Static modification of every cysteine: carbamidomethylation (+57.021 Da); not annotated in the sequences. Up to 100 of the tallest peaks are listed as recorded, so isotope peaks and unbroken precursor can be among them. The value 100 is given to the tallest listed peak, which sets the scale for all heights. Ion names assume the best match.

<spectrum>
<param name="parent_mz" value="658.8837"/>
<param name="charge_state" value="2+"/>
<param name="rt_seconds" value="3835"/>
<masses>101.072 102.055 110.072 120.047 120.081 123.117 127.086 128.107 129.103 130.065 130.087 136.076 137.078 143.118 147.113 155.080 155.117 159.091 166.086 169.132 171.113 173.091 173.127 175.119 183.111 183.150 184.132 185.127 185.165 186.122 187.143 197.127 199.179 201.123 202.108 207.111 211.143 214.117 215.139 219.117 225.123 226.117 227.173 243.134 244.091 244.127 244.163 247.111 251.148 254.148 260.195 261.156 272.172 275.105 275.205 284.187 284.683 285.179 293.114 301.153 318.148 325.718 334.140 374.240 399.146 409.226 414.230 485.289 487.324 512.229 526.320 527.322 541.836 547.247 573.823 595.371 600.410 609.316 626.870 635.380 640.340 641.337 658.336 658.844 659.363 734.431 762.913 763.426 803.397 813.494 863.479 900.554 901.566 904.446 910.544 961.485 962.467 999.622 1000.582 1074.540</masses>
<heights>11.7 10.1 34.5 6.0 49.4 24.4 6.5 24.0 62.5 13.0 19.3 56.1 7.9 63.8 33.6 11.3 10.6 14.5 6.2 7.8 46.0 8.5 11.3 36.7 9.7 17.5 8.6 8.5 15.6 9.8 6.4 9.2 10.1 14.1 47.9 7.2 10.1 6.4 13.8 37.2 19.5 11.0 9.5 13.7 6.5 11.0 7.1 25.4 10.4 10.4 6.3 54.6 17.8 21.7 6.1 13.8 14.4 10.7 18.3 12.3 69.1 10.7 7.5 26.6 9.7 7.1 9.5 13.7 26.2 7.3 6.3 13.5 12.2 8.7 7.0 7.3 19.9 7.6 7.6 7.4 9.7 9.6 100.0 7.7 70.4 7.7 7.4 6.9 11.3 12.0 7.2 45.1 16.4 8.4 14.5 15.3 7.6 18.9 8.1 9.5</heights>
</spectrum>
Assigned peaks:
ion	m/z
y1 +K	147.113
y2 +N	261.156
y3 +I	374.240
y4 +L	487.324
y5 +L	600.410
y8 +SNV	900.554
y9 +V	999.622
b2 +AV	171.113
b3 +M[Oxidation]	318.148
y1-H2O	129.103
y1-NH3	130.087
y2-NH3	244.127
b3-CH4SO	254.148
a2	143.118
VSN internal	301.153
Best match: AVM[Oxidation]VSNVLLINK (0.99)
Monoisotopic mass: 1315.7534 Da
Error: -0.4 ppm
Intensity explained: 29%
Backbone bonds with an ion: 8 of 11
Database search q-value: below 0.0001
Measured neutral mass: 1315.753 Da

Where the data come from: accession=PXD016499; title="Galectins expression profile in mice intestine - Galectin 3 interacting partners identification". In terms of species, the sample is from Mus musculus. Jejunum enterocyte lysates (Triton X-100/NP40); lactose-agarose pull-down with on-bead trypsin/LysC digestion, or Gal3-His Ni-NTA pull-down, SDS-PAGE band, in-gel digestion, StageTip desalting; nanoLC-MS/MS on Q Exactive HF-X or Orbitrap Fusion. Sample details: strain: C57BL/6; material: jejunum enterocytes. Digested with trypsin. The fragments were produced by HCD.